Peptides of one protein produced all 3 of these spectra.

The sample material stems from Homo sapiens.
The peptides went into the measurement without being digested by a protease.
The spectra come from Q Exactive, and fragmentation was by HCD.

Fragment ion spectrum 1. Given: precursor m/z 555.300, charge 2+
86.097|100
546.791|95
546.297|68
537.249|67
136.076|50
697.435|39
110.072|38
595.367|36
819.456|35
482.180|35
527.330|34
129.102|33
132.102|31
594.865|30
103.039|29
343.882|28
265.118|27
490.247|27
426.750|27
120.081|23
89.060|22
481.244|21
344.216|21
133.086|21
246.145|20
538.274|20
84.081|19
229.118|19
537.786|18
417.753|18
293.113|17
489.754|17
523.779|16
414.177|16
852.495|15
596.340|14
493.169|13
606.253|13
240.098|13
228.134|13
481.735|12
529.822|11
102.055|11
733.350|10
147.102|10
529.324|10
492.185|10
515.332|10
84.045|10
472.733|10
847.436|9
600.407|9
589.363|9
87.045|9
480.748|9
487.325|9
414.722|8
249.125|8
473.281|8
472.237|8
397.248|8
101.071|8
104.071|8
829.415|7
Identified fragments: 132.102 [y1 +L] | 246.145 [y2 +N] | 487.325 [y4 +KL] | 600.407 [y5 +L] | 852.495 [y7 +HD] | 426.750 [y7^2] | 489.754 [b8^2] | 228.134 [y2-18] | 229.118 [y2-17] | 240.098 [b2-18] | 492.185 [b4-18] | 493.169 [b4-17] | 606.253 [b5-17] | 847.436 [b7-17] | 480.748 [b8-18^2] | 481.244 [b8-17^2] | 101.071 [a1] | 546.297 [prec-18^2] | 546.791 [prec-17^2] | 84.045 [Imm-E-18] | 84.081 [Imm-K-17] | 86.097 [Imm-L/I] | 102.055 [Imm-E] | 110.072 [Imm-H]
Peptide call: QEHDLKLNL (0.99)

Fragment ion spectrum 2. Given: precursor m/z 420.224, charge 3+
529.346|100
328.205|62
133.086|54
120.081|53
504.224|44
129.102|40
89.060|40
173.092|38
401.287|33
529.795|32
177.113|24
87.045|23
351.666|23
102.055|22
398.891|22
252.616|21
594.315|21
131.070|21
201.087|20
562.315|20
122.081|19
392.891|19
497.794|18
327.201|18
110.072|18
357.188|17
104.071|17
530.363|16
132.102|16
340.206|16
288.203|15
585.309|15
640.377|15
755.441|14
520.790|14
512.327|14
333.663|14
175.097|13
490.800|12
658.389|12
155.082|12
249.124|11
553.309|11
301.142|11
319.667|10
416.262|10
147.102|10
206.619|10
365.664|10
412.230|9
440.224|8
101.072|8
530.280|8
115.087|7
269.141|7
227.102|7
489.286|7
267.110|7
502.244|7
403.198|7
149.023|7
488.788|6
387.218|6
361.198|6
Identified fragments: 132.102 [y1 +L] | 288.203 [y2 +R] | 401.287 [y3 +I] | 529.346 [y4 +Q] | 658.389 [y5 +E] | 755.441 [y6 +P] | 529.795 [y8^2 +RM(ox)] | 594.315 [y9^2 +E] | 201.087 [b2 +AE] | 357.188 [b3 +R] | 504.224 [b4 +M(ox)] | 252.616 [b4^2] | 301.142 [b5^2 +P] | 365.664 [b6^2 +E] | 640.377 [y5-18] | 497.794 [y8-64^2] | 520.790 [y8-18^2] | 562.315 [y9-64^2] | 585.309 [y9-18^2] | 440.224 [b4-64] | 173.092 [a2] | 398.891 [prec-64^3] | 101.072 [Imm-Q] | 102.055 [Imm-E]
Peptide call: AERM(ox)PEQIRL (0.99)

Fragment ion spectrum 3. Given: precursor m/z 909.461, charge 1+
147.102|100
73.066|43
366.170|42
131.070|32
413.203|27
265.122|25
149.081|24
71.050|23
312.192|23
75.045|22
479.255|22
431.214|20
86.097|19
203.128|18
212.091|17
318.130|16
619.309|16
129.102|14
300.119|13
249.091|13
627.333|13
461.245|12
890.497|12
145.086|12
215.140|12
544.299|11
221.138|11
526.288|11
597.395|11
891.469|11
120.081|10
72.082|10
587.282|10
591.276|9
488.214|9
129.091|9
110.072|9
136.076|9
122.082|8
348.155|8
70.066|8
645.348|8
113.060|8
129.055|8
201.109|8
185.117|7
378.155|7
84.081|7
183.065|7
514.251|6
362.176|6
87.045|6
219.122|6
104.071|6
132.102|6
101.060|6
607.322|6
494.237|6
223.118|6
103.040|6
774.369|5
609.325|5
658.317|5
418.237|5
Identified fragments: 265.122 [y2 +M(ox)V] | 366.170 [y3 +T] | 479.255 [y4 +L] | 318.130 [b3 +SET] | 431.214 [b4 +I] | 544.299 [b5 +L] | 645.348 [b6 +T] | 461.245 [y4-18] | 413.203 [b4-18] | 526.288 [b5-18] | 627.333 [b6-18] | 774.369 [b7-18] | 362.176 [int. LTM(ox)] | 72.082 [Imm-V] | 86.097 [Imm-L/I]
Peptide call: SETILTM(ox)V (0.99)

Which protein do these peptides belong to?
CCR4-NOT transcription complex subunit 1 (CNOT1, A5YKK6).